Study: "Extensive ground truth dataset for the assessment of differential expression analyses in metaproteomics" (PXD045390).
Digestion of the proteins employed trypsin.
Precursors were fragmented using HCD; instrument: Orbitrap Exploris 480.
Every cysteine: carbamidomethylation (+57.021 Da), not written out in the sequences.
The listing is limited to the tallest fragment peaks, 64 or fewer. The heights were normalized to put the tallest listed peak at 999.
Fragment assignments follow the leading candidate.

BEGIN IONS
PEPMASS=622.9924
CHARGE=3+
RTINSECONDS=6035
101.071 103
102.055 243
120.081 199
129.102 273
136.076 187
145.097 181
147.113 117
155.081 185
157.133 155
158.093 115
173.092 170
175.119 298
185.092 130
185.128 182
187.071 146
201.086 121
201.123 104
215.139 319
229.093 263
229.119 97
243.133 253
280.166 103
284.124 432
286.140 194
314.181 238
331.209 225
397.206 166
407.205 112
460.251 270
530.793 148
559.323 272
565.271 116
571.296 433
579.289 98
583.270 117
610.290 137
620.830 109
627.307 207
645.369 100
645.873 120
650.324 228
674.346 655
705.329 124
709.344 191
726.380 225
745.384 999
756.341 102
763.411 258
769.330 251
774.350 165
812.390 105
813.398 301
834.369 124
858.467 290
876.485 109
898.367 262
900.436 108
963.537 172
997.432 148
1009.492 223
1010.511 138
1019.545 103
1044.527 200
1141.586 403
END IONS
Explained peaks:
175.119  y1
331.209  y3
460.251  y4
559.323  y5
280.166  y5^2
674.346  y6
745.384  y7
858.467  y8
1044.527  y10
1141.586  y11
571.296  y11^2
620.830  y12^2
229.093  b3
627.307  b7
726.380  b8
1009.492  b11
158.093  y1-NH3
314.181  y3-NH3
709.344  b8-NH3
155.081  int. PG
157.133  int. IA-CO
185.128  int. IA
187.071  int. EG
201.123  int. VE-CO
215.139  int. IE-CO
229.119  int. VE
243.133  int. IE
284.124  int. PGE
286.140  int. EGV
397.206  int. PGEI
583.270  int. PGEIAD
102.055  immonium E
Assignment: GGNIEGVVPGEIADVEGVR, probability 0.99
Formula: C79H131N23O29; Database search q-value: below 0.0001; Neutral mass: 1865.955 Da; Order not shown by the fragments: G1-N3, I4-V7, G10-E11, G17-V18
Likely co-fragmented peptide: TAETELEVVEGM[Oxidation]QFDR [z=3] - b2 173.092, y4 565.271, y6 769.330, b7 774.350, y7 898.367